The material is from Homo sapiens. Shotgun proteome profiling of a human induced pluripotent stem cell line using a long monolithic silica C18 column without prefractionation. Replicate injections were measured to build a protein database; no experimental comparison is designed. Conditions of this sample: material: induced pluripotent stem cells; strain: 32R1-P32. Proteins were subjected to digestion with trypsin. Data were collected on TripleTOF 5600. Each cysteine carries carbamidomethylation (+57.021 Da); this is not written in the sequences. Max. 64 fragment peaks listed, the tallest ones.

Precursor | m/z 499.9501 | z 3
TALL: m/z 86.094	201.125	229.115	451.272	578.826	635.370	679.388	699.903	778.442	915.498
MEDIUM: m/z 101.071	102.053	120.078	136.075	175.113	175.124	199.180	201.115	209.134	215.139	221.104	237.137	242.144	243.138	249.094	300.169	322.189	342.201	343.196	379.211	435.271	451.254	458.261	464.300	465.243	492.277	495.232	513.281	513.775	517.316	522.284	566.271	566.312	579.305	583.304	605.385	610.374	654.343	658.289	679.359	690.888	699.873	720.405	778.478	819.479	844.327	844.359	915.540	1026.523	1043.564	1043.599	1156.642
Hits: {"VEILQHVIDYIR": 0.99}
Theoretical neutral mass: 1496.8351 Da | Precursor error: -4.4 ppm | Intensity explained: 67% | Backbone bonds with an ion: 8 of 11 | Source protein: DNA-binding protein inhibitor ID-1 (ID1, P41134) | Taxon: Homo sapiens | Residues whose order the peaks leave open: I8-D9, Y10-R12
Marked peaks: 635.37 y(10)(2+); 915.50 y(7); 679.39 y(5); 201.13 a(2); 778.44 y(6); 699.90 y(11)(2+); 229.12 b(2); 451.27 y(3); 578.83 y(9)(2+); 86.09 imm L/I; 458.26 y(7)(2+); 1043.56 y(8); 513.78 y(8)-NH3(2+); 566.31 b(5)-NH3; 690.89 y(11)-H2O(2+); 915.54 b(8)-NH3; 522.28 y(8)(2+); 513.28 y(8)-H2O(2+); 1026.52 y(8)-NH3; 720.41 b(6); 819.48 b(7); 136.08 imm Y; 237.14 int. HV; 1156.64 y(9); 101.07 imm Q; 342.20 b(3); 465.24 int. HVID; 379.21 int. LQH